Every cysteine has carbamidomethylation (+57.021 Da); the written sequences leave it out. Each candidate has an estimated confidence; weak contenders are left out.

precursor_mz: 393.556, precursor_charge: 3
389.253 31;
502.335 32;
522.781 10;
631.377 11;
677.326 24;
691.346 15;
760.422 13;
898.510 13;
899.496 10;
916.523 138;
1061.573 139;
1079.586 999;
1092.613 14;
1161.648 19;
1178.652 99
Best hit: VYREELK[+86.0368]R
Certainty: good, 85%
Could also be: none found
Molecular formula: C52H87N15O16
Calculated mass: 1177.6455 Da
Backbone bonds with an ion: 6 of 7
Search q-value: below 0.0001
Source protein: Annexin A1 (Anxa1, P10107)
Location: 155-162
Species: Mus musculus
Order not shown by the fragments: K7-R8
Explained peaks: y2 389.253; y3 502.335; y4 631.377; b5 677.326; y5 760.422; y6-H2O 898.510; y6-NH3 899.496; y6 916.523; y7-H2O 1061.573; y7 1079.586; precursor 1178.652

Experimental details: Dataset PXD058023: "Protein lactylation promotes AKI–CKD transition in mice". Taxonomy: Mus musculus. Digestion was done with trypsin. Instrument for these spectra: timsTOF Pro. Processing: isotope clusters collapsed and converted to charge 1; other peaks left as measured.